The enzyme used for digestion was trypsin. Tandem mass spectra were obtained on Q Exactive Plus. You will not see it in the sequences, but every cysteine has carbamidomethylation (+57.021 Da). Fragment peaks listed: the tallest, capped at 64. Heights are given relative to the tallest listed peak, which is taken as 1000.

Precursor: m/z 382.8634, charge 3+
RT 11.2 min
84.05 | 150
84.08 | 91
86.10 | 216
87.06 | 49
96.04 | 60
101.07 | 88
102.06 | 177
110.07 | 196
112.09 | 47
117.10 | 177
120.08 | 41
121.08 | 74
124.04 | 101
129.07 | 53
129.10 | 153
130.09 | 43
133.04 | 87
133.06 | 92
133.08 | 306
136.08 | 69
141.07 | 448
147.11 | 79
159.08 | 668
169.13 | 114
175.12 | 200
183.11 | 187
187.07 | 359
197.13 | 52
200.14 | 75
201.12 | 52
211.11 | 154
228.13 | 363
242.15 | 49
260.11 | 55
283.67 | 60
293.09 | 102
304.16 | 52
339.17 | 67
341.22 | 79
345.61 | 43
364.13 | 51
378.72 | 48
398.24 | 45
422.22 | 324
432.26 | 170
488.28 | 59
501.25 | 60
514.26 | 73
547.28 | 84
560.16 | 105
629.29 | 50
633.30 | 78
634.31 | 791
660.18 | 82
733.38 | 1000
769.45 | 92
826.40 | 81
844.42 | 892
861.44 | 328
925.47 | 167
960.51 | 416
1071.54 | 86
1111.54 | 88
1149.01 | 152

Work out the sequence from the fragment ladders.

A precursor at m/z 382.8634 with charge 3+ means a neutral mass of 1145.568 Da.

y series, reading in from the C-terminus, initial value water plus a proton (19.018):
y1 175.12: +156.10 = R
y2 304.16: +129.04 = E
y3 432.26: +128.10 = K
y4 547.28: +115.02 = D
y5 634.31: +87.03 = S
y6 733.38: +99.07 = V
y7 861.44: +128.06 = Q
y8 960.51: +99.07 = V
MH+ exceeds the last y ion by 186.07, corresponding to a gap that fits W, or A + D, or E + G (order open)

That gives (186.07 Da)VQVSDKER; these steps do not settle the rest.

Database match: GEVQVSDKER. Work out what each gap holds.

GE accounts for the 186.07 gap (calc. 186.064).
Calculated mass 1145.568 Da; observed 1145.568 Da.

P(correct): 99%
Peak identities: imm E-H2O 84.05; imm K-NH3 84.08; imm Q 101.07; imm E 102.06; imm R-NH3 112.09; a2 159.08; y1 175.12; b2 187.07; internal VQ-CO 200.14; internal VQ 228.13; y2 304.16; y3 432.26; y4 547.28; y5 634.31; y6 733.38; y7-NH3 844.42; y7 861.44; y8 960.51; y9-H2O 1071.54